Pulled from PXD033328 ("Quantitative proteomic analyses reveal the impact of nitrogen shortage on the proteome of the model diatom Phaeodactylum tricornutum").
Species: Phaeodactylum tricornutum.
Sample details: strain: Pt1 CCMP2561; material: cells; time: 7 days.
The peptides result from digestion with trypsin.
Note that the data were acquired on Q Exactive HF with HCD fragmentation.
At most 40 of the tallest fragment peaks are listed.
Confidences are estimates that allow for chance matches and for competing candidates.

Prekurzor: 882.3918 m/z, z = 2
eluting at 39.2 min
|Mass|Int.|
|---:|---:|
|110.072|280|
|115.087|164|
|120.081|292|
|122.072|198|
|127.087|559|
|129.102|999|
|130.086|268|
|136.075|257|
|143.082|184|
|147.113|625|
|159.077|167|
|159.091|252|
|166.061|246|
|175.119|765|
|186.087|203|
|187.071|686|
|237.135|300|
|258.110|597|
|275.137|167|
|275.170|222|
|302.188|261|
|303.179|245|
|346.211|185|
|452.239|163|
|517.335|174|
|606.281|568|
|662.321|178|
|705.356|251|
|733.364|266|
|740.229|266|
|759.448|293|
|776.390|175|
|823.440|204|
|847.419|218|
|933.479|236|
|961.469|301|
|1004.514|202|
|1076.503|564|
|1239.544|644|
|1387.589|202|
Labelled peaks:
115.087: a2
129.102: y1-H2O
130.086: y1-NH3
143.082: b2
147.113: y1
258.110: b3
275.170: y3
346.211: y4
662.321: y7
733.364: y8
933.479: y10
1004.514: y11
Best candidate: AADNSDDAASIAGC(cam)VAGAK
Assignment confidence: highly likely, 90%
Alternatives: MGTSFYDNAAVSSEQR with an M+1 precursor, less likely, 5%
Different peptides fit this precursor.
PTMs: carbamidomethylation on C14; Chemical formula: C69H114N22O30S; Calculated monoisotopic mass: 1762.7792 Da; Intensity explained: 32%; Bond coverage: 9 of 18; Neutral mass: 1762.769 Da; Stretches of unproven order: N4-A8, S10-I11, G13-V15, G17-A18